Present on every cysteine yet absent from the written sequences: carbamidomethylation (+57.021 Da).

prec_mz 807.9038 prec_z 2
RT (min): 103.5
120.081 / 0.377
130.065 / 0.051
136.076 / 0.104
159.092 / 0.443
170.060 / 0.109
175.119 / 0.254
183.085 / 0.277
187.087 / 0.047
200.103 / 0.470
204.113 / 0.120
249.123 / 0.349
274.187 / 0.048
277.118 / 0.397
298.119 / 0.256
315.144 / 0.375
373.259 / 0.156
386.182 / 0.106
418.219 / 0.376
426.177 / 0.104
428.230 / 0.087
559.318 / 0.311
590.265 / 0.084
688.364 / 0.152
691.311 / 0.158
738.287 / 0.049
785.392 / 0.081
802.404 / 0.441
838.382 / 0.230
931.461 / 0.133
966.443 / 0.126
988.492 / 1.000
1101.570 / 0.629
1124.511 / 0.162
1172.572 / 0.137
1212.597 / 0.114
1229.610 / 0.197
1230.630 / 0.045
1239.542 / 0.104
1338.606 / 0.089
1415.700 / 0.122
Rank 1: AQWQLWNEGEVVR (prob. 99%)
Modified residues: none | Precursor mass error: -1.2 ppm | Matched intensity: 55% | Bonds covered: 10 of 12
Fragment matches: 159.092 = imm. W | 175.119 = y1 | 200.103 = b2 | 274.187 = y2 | 315.144 = int. QW | 373.259 = y3 | 386.182 = b3 | 428.230 = int. WQL | 559.318 = y5 | 688.364 = y6 | 802.404 = y7 | 988.492 = y8 | 1101.570 = y9 | 1212.597 = y10-NH3 | 1229.610 = y10 | 1415.700 = y11

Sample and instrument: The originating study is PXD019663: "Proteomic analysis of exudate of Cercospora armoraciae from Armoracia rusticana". Sample species: Cercospora armoraciae. Recorded for this sample: material: hyphal exudate droplets; medium: potato dextrose agar; time: 20 days growth. The digesting enzyme was trypsin. Spectra from Orbitrap Fusion Lumos.